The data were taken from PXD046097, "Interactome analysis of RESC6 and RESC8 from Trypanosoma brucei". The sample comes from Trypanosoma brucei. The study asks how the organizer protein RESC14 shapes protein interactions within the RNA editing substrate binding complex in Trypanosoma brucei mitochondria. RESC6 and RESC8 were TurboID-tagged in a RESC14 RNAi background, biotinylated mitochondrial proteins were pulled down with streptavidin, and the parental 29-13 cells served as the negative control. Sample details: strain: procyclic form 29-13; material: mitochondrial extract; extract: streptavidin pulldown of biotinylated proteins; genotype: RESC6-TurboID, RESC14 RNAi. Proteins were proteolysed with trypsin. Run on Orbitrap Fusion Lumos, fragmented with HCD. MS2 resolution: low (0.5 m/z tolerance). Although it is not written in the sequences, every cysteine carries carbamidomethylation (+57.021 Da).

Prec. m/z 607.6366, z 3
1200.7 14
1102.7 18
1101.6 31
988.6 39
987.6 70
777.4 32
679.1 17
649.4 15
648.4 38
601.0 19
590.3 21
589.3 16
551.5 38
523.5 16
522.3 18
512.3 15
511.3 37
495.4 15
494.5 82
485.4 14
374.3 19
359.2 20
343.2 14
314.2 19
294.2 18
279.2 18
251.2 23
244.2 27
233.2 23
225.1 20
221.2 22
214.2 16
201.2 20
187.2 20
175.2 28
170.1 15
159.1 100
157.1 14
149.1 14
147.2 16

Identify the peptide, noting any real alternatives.
YDWGVVNPLEHHAQR
Match probability: 99%

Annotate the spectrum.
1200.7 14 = y(10)
1102.7 18 = y(9) iso1
1101.6 31 = y(9)
988.6 39 = y(8) iso1
987.6 70 = y(8)
777.4 32 = y(6)
679.1 17 = y(12)++
649.4 15 = y(5) iso1
648.4 38 = y(5)
601.0 19 = y(10)++
590.3 21 = unknown
589.3 16 = unknown
551.5 38 = y(9)++
523.5 16 = unknown
522.3 18 = b(4)
512.3 15 = y(4) iso1
511.3 37 = y(4)
495.4 15 = unknown
494.5 82 = y(8)++
485.4 14 = y(8)-H2O++
374.3 19 = y(3)
359.2 20 = unknown
343.2 14 = unknown
314.2 19 = unknown
294.2 18 = unknown
279.2 18 = b(2)
251.2 23 = a(2)
244.2 27 = unknown
233.2 23 = b(3)++
225.1 20 = unknown
221.2 22 = unknown
214.2 16 = unknown
201.2 20 = unknown
187.2 20 = unknown
175.2 28 = y(1)
170.1 15 = unknown
159.1 100 = imm. W
157.1 14 = y(1)-H2O
149.1 14 = unknown
147.2 16 = unknown

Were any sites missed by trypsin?
Missed sites: 0.

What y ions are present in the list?
y1, y3, y4, y5, y6, y8, y9, y10 and y12.

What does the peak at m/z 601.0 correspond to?
The peak at m/z 601.0 comes from y(10)++, that is, the last 10 residues (VNPLEHHAQR), charge 2+.

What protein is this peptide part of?
Uncharacterized protein (Tb04.5D20.670, Q57US3), residues 98 to 112.